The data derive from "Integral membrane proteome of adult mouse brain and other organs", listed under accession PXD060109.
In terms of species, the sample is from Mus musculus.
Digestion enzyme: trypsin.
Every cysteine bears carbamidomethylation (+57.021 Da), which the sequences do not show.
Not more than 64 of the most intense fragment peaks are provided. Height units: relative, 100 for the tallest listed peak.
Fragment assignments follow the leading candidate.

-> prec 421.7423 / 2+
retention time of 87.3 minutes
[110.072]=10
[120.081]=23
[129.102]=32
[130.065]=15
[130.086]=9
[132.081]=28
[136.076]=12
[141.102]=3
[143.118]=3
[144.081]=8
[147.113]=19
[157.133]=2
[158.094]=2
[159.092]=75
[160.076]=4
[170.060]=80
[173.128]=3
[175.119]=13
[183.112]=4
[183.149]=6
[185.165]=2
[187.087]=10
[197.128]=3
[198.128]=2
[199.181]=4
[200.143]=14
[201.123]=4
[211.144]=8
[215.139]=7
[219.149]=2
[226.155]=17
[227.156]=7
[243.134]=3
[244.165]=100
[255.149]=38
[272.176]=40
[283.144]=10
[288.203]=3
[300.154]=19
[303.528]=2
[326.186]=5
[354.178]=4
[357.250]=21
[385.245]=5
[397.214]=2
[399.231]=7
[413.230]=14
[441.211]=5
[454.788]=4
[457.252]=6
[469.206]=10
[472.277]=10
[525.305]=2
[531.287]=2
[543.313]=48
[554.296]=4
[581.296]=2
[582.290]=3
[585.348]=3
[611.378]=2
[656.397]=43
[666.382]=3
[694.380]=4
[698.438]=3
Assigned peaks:
147.113	y1+
244.165	y2+
357.250	y3+
472.277	y4+
543.313	y5+
656.397	y6+
129.102	y1-H2O+
130.086	y1-NH3+
226.155	y2-H2O+
525.305	y5-H2O+
272.176	a2+
413.230	precursor-NH3++
183.149	internal LP-CO
211.144	internal LP
300.154	internal LAD
159.092	immonium W
Likeliest peptide: WLADLPK, probability 0.99
Modifications: none | Precursor error: +0.3 ppm | Explained intensity: 54% | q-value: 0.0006 | Source protein: Toll-like receptor 9 (Tlr9, Q9EQU3) | Taxon: Mus musculus | Residues whose order the peaks leave open: none